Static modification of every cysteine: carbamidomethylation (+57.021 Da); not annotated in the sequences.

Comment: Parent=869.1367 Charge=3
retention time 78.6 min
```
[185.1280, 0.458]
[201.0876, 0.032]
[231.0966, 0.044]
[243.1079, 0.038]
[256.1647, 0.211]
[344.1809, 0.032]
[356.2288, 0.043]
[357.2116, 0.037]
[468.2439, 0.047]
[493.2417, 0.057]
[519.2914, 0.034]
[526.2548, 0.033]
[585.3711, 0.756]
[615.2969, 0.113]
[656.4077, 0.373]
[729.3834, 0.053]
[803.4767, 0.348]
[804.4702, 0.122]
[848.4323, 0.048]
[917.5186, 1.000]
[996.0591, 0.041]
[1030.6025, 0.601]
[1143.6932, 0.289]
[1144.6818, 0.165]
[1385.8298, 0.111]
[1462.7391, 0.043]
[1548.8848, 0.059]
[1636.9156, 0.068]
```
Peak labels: y5 = 585.3711, y6 = 656.4077, y7 = 803.4767, y8 = 917.5186, y9 = 1030.6025, y10 = 1143.6932, y11 = 1385.8298, y12 = 1548.8848, y16^2 = 996.0591, b2 = 185.1280, b3 = 256.1647, b6 = 615.2969, b5-H2O = 468.2439, int(AE) = 201.0876, int(ET) = 231.0966, int(NQ) = 243.1079, int(TEL) = 344.1809, int(K[GG]I) = 356.2288, int(SYK[GG]) = 493.2417, int(YK[GG]I) = 519.2914
Best match: IAAETELNQSYK[GG]IINFAPSLLR - very high, 99%
PTMs: a diglycine remnant of ubiquitin on K12; Taxon: Mus musculus; Stretches of unproven order: I1-A2, E4-E6, L7-S10, P18-R22

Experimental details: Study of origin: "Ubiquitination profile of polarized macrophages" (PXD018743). The sample was prepared from Mus musculus. Urea lysis, DTT reduction, iodoacetamide alkylation, trypsin digestion, C18 desalting, K-ε-GG antibody enrichment (PTMScan); nanoLC on 30 cm C18 column, Q Exactive Plus data-dependent top 10, positive mode. The sample: material: macrophages; treatment: interleukin-4; extract: K-ε-GG ubiquitin remnant peptide enrichment. Protein cleavage by trypsin. These are HCD spectra.